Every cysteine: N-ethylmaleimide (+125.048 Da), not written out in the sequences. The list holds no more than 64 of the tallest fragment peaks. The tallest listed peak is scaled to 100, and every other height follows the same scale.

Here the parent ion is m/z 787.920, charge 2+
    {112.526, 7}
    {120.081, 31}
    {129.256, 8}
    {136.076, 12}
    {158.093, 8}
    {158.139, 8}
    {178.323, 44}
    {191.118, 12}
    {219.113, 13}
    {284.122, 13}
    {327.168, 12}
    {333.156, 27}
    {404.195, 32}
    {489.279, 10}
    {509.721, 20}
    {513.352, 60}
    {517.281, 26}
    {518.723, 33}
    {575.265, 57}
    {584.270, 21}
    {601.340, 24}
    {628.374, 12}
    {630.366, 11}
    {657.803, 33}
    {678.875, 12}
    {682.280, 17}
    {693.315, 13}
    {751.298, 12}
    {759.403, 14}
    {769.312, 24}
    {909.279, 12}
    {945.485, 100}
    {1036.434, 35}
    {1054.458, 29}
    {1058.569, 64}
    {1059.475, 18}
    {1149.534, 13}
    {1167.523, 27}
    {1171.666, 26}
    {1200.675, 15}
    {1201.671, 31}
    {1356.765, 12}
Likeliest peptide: AFNALIGEMDPLRK (prob. 99%)
Mods: none; Theoretical neutral mass: 1573.8286 Da; Share of listed intensity explained: 42%; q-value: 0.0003; Neutral mass: 1573.825 Da
Assigned peaks:
imm. F	120.081
a2	191.118
b2	219.113
b3	333.156
b4	404.195
y4	513.352
b5	517.281
y5	628.374
b6	630.366
y12(2+)	678.875
y8	945.485
y9	1058.569
y10	1171.666

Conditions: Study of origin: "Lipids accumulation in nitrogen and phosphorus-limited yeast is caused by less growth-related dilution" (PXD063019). Organisms in this study: Yarrowia lipolytica and Rhodotorula toruloides. Experimental condition: strain: IFO0880; material: cells; method: label-free data-dependent acquisition, Orbitrap Fusion Lumos. The sample was digested using trypsin. Peptide fragmentation: HCD.